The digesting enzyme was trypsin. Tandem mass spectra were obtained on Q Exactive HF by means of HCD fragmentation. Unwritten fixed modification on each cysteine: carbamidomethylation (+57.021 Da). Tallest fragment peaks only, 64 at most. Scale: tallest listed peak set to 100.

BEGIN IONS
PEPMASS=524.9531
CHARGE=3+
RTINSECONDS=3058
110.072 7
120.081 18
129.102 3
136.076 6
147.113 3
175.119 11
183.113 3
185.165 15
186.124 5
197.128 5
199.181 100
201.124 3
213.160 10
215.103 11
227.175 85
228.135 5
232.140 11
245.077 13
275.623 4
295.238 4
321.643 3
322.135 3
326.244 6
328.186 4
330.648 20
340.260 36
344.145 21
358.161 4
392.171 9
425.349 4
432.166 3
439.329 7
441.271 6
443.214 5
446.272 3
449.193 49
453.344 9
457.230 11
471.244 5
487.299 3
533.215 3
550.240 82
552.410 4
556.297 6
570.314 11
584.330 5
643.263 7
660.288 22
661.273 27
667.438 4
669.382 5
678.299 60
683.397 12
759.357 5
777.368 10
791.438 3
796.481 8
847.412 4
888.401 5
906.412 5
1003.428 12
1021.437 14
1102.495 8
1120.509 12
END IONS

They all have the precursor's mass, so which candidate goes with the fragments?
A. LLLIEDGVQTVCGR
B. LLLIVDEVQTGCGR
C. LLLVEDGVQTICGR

The answer is B. The b and y ions that match come to 7 for A, 17 for B and 7 for C.

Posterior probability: 99%
Fragment ions: 175.119 [y1]; 185.165 [internal-IV-CO]; 199.181 [a2]; 213.160 [internal-IV]; 215.103 [internal-VD]; 227.175 [b2]; 228.135 [internal-VQ]; 232.140 [y2]; 245.077 [internal-DE]; 275.623 [y5 2+]; 326.244 [internal-LIV]; 328.186 [internal-IVD]; 330.648 [y6-H2O 2+]; 340.260 [b3]; 344.145 [internal-VDE]; 392.171 [y3]; 425.349 [a4]; 432.166 [y4-NH3]; 439.329 [internal-LLIV]; 441.271 [internal-LIVD]; 443.214 [internal-VDEV]; 449.193 [y4]; 453.344 [b4]; 457.230 [internal-IVDE]; 533.215 [y5-NH3]; 550.240 [y5]; 552.410 [b5]; 660.288 [y6-H2O]; 661.273 [y6-NH3]; 667.438 [b6]; 678.299 [y6]; 759.357 [y7-H2O]; 777.368 [y7]; 796.481 [b7]; 888.401 [y8-H2O]; 906.412 [y8]; 1003.428 [y9-H2O]; 1021.437 [y9]; 1102.495 [y10-H2O]; 1120.509 [y10]